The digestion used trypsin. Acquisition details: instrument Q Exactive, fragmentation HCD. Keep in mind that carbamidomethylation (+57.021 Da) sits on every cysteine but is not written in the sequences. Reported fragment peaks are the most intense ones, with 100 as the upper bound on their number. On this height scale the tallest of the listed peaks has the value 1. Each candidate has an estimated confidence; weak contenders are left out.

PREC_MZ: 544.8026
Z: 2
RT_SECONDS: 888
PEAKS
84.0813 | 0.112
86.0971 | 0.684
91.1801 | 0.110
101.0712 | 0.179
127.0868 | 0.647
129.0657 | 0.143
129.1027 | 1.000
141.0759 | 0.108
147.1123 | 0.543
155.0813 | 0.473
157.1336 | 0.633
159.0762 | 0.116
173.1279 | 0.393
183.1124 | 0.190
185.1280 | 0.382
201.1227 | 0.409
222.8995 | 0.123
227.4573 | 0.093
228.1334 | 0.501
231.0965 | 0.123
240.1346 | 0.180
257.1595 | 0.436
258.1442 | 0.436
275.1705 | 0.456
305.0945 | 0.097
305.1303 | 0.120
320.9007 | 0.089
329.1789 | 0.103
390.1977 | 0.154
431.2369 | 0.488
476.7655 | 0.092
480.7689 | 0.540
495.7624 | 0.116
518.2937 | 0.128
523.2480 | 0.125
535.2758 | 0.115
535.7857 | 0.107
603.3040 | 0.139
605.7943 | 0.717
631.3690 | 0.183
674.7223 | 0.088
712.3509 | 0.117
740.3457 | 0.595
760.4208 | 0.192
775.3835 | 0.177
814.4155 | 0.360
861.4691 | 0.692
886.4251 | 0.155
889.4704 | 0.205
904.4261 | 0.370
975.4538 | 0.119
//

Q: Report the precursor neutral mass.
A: In daltons, 1087.591, from (m/z − 1.00728) × 2.

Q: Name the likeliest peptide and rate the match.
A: GAVTEIKDQK (99%)

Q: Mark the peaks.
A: 129.1027: y1-H2O, 861.4691: y7, 86.0971: imm. L/I, 147.1123: y1, 480.7689: y8++, 228.1334: b3, 431.2369: y7++, 275.1705: y2, 257.1595: y2-H2O, 258.1442: y2-NH3, 814.4155: b8, 760.4208: y6, 631.3690: y5, 101.0712: a2, 390.1977: y3, 129.0657: b2, 518.2937: y4, 84.0813: imm. K-NH3, 535.7857: p-H2O++, 329.1789: b4